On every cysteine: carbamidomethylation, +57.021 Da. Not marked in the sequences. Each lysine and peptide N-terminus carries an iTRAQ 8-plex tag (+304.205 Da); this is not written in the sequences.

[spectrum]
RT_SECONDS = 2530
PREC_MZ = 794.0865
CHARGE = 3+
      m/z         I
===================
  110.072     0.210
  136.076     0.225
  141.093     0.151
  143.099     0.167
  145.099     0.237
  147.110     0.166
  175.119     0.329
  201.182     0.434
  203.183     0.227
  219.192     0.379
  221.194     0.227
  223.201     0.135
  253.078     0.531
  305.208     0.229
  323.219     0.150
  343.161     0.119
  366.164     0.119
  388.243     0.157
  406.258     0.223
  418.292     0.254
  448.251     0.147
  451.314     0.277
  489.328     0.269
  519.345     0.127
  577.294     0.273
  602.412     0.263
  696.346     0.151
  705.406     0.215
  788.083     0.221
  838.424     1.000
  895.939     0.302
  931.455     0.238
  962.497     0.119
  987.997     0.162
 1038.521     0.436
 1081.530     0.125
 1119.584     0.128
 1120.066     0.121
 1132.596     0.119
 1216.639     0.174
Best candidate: TIAN(+0.98)GLNPGLFREDEVSSR, good, 90%
PTMs: deamidation on N4
Chemical formula: C95[13C]7H166N29[15N]O35
Cleavages seen: 8 of 18
Protein match: Innexin (inx, A0A423U7Z9)
Protein positions: 136-154
Order taken from the database: G5-N7, P8-D14, V16-S18
Interpreted peaks: 175.119 -> y1 +R, 448.251 -> y4 +VSS, 577.294 -> y5 +E, 696.346 -> y12^2, 838.424 -> y15^2 +GLN, 895.939 -> y16^2 +N(+0.98), 931.455 -> y17^2 +A, 987.997 -> y18^2 +I, 406.258 -> b1 +T, 519.345 -> b2 +I, 705.406 -> b4 +AN(+0.98), 788.083 -> p-18^3

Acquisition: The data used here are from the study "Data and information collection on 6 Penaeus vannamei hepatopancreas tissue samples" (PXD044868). This sample is of Penaeus vannamei origin. Sample conditions: material: hepatopancreas; treatment: white spot syndrome virus infection; time: 12 h post infection. Protein digestion was performed with trypsin. MS used: Q Exactive HF.